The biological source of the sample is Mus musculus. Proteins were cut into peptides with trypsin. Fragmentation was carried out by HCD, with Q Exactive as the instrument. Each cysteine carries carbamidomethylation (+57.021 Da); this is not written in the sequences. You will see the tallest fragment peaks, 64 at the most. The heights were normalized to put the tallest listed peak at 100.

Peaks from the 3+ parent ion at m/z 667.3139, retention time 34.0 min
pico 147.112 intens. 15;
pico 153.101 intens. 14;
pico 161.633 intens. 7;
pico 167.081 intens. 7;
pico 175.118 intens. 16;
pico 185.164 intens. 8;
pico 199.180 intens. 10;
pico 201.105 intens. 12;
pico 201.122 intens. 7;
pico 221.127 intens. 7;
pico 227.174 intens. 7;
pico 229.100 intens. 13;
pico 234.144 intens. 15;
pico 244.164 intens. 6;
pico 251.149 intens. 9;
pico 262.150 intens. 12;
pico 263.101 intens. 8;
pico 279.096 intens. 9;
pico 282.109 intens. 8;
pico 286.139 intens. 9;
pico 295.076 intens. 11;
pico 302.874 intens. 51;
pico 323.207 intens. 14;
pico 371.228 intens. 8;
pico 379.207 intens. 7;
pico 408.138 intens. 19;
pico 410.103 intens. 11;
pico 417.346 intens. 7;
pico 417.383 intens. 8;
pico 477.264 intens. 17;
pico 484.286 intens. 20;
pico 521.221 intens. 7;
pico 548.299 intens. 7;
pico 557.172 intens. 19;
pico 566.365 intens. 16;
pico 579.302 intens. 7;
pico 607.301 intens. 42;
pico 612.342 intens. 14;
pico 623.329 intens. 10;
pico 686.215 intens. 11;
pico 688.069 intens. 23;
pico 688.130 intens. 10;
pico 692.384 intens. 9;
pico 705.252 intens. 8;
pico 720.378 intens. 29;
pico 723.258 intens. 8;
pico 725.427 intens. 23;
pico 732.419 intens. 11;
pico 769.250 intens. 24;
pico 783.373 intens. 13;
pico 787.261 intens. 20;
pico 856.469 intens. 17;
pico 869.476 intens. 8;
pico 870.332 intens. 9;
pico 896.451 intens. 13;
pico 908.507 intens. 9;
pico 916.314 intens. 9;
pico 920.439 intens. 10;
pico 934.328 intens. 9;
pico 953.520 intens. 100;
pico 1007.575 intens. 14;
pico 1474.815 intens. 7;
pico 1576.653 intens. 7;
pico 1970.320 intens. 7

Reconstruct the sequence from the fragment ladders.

Charge 3+ and m/z 667.3139 put the neutral mass of the precursor at 1998.920 Da.

y ladder, starting at 19.018 for water plus a proton, read from the C-terminus:
y1 147.112: +128.094 = K
y2 234.144: +87.032 = S
y4 484.286: +250.142 = a mass that would fit H + L/I
y5 612.342: +128.056 = Q
y6 725.427: +113.085 = L/I
y7 856.469: +131.042 = M
y8 953.520: +97.051 = P
End of the y ladder to MH+: 1046.41 = a stretch that the mass alone does not identify

b ladder (N-terminus first), start = proton (1.007):
b2 295.076: +294.069 = possibly M(+15.99) + M(+15.99)
b3 410.103: +115.027 = D
b4 557.172: +147.069 = F
b5 686.215: +129.043 = E
b6 787.261: +101.046 = T
b7 934.328: +147.067 = F

Given the precursor mass, the b ion at 934.328 and the y ion at 953.520 break bonds that are 113.09 apart: L/I

Partial sequence: <gap 294.069>DFETFLPMLQ<gap 250.142>SK. Each L may be isoleucine.

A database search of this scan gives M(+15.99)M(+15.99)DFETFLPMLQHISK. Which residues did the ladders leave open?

294.069 Da is M(+15.99)M(+15.99), whose residues add up to 294.071.
250.142 Da is HI, whose residues add up to 250.143.
Peptide mass: 1998.925 Da (calculated).

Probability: 0.99
Assignments: y1 at 147.112, y2 at 234.144, y4 at 484.286, y5 at 612.342, y6 at 725.427, y7 at 856.469, y8 at 953.520, y8²⁺ at 477.264, b2 at 295.076, b3 at 410.103, b4 at 557.172, b5 at 686.215, b6 at 787.261, b7 at 934.328, b6-CH4SO at 723.258, b6-H2O at 769.250, b7-CH4SO at 870.332, b7-H2O at 916.314, int. LQH at 379.207, int. PMLQH at 607.301